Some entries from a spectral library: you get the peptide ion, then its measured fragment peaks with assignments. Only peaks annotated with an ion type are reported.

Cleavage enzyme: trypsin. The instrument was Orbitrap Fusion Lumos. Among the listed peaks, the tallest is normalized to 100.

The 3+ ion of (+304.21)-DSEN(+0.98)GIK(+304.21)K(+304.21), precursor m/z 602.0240
305.215	27	cleaved tag
392.246	7	a1
420.241	28	b1
442.317	5	y2 2+
451.319	37	y1
507.273	10	b2
527.367	100	y4 2+
584.880	21	y5 2+
636.317	24	b3
692.918	21	y7 2+
751.343	94	b4
902.530	11	parent 2+
921.451	7	b6
Match confidence: near certain, 99%

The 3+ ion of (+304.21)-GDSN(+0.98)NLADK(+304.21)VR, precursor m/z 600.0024
175.119	19	y1
274.187	5	y2
305.215	9	cleaved tag
353.749	31	y3 2+
362.237	6	b1
446.780	5	y5 2+
477.263	25	b2
560.344	100	y7 2+
564.293	9	b3
617.858	5	y8 2+
661.373	34	y9 2+
679.322	45	b4
706.490	14	y3
762.910	10	b9 2+
793.365	23	b5
906.451	4	b6
1005.636	7	y6
1092.517	13	b8
1119.678	11	y7
1234.708	5	y8
1321.747	6	y9
Match confidence: near certain, 99%

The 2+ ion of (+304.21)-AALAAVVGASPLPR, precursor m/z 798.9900
255.144	67	y2-NH3
272.172	23	y2
305.214	82	cleaved tag
348.257	33	a1
376.251	64	b1
419.294	23	a2
447.287	97	b2
560.371	39	b3
631.403	37	b4
697.396	45	y7
702.446	48	b5
789.983	33	parent-H2O 2+
796.467	29	y8
801.514	40	b6
895.538	32	y9
966.574	60	y10
1037.606	100	y11
1150.693	53	y12
1221.731	63	y13
Match confidence: near certain, 99%

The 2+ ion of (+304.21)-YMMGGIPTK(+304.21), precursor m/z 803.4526
305.214	12	cleaved tag
440.281	9	a1
451.318	25	y1
468.277	30	b1
571.321	4	a2
599.318	21	b2
649.420	100	y3
730.357	18	b3
787.378	13	b4
844.401	32	b5
876.545	9	y6
929.492	23	a6
957.483	45	b6
1007.590	8	y7
1138.615	4	y8
Match confidence: near certain, 99%